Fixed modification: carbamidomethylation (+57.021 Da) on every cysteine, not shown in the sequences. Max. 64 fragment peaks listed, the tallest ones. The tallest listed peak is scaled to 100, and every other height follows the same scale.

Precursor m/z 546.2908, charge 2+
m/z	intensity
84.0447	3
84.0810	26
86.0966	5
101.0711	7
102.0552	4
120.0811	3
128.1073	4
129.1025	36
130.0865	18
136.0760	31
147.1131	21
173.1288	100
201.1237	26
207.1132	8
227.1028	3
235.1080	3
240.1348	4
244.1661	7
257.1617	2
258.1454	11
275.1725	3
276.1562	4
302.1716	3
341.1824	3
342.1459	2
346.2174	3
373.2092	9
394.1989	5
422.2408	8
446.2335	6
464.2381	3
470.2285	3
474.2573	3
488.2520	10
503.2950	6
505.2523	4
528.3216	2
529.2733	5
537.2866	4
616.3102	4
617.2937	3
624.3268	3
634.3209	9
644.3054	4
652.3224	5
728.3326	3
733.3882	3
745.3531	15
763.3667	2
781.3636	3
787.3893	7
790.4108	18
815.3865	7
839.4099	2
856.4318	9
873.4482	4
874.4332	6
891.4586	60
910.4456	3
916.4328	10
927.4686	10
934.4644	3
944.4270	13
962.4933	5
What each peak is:
ion	m/z
y1 +K	147.1131
y2 +P	244.1661
y8	891.4586
y8^2+	446.2335
b2 +SI	201.1237
b3 +G	258.1454
y1-H2O	129.1025
y1-NH3	130.0865
y3-NH3	341.1824
y8-H2O	873.4482
y8-NH3	874.4332
b3-H2O	240.1348
a2	173.1288
prec-H2O^2+	537.2866
Imm-K-NH3	84.0810
Imm-L/I	86.0966
Imm-F	120.0811
Match: SIGN(deam)IFTNPK
Match probability: 0.60
Alternatives: SIGNIFTN(deam)PK (0.30)
These differ only in where the modification sits.

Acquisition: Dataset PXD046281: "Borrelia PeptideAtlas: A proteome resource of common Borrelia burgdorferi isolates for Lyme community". Origin (species): Borreliella burgdorferi. Sample details: run type: fraction series; strain: B31-5A4; extract: total proteome, high pH reversed-phase fractionation; fraction: fraction 3.